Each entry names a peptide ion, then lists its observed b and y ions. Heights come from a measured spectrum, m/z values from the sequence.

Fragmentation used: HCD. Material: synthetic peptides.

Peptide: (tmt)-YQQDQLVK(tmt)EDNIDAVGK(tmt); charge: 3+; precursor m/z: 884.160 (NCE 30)
376.276,34 "y1"
393.234,32 "b1"
433.297,62 "y2"
521.292,18 "b2"
532.366,20 "y3"
603.403,88 "y4"
649.351,15 "b3"
718.430,43 "y5"
731.427,25 "b8++"
764.378,78 "b4"
773.946,27 "y10++"
795.948,16 "b9++"
823.480,13 "y11++"
831.514,17 "y6"
853.462,100 "b10++"
880.022,10 "y12++"
892.436,33 "b5"
910.483,44 "b11++"
944.051,37 "y13++"
945.557,53 "y7"
967.025,13 "b12++"
1001.565,13 "y14++"
1005.520,32 "b6"
1024.539,76 "b13++"
1060.057,19 "b14++"
1060.584,39 "y8"
1104.589,26 "b7"
1109.591,13 "b15++"
1129.623,14 "y16++"
1189.626,16 "y9"

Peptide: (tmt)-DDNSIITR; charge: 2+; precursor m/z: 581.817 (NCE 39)
175.119,100 "y1"
276.167,16 "y2"
345.197,25 "b1"
389.251,11 "y3"
460.224,55 "b2"
502.335,7 "y4"
574.267,23 "b3"
589.367,10 "y5"
661.299,89 "b4"
703.410,54 "y6"
774.383,70 "b5"
818.437,31 "y7"
887.467,25 "b6"
988.515,11 "b7"

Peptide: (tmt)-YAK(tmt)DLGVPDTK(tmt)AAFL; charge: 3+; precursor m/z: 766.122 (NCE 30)
279.170,4 "y2"
393.234,6 "b1"
411.268,4 "b3++"
464.271,2 "b2"
468.781,68 "b4++"
525.323,17 "b5++"
546.319,19 "y8++"
553.834,48 "b6++"
595.853,1 "y9++"
603.368,100 "b7++"
651.895,2 "b8++"
709.408,26 "b9++"
759.932,2 "b10++"
879.550,13 "y6"
917.048,2 "y13++"
936.555,3 "b4"
952.567,4 "y14++"
994.577,2 "y7"
1009.598,1 "b13++"
1091.630,33 "y8"
1106.661,4 "b6"
1190.698,1 "y9"
1205.729,8 "b7"
1247.720,4 "y10"
1360.804,5 "y11"

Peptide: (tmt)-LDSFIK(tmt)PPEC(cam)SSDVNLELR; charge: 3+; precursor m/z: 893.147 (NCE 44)
175.119,79 "y1"
288.203,60 "y2"
343.254,40 "b1"
417.246,7 "y3"
458.281,100 "b2"
530.330,9 "y4"
545.313,74 "b3"
581.865,28 "b6++"
644.373,8 "y5"
692.382,66 "b4"
743.441,67 "y6"
805.466,31 "b5"
858.468,8 "y7"
945.500,6 "y8"
968.000,7 "b13++"
1032.532,8 "y9"
1162.724,5 "b6"
1192.563,13 "y10"
1321.605,6 "y11"
1418.658,13 "y12"
1515.711,24 "y13"

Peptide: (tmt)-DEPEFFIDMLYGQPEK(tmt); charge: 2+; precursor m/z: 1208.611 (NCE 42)
345.197,80 "b1"
376.276,66 "y1"
474.240,75 "b2"
505.318,11 "y2"
571.292,12 "b3"
602.371,100 "y3"
700.335,58 "b4"
787.451,16 "y5"
847.404,38 "b5"
950.514,8 "y6"
994.472,28 "b6"
1063.599,5 "y7"
1107.556,5 "b7"
1194.639,3 "y8"
1222.583,31 "b8"
1353.623,6 "b9"
1466.708,3 "b10"

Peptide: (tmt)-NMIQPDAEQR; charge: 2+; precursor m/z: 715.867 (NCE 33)
175.119,41 "y1"
303.178,69 "y2"
344.213,33 "b1"
432.220,3 "y3"
475.254,42 "b2"
503.257,100 "y4"
588.338,45 "b3"
618.284,3 "y5"
715.337,58 "y6"
813.449,1 "b5"
843.396,13 "y7"
928.476,39 "b6"
956.480,12 "y8"
999.513,7 "b7"
1087.520,9 "y9"
1128.556,16 "b8"
1256.614,5 "b9"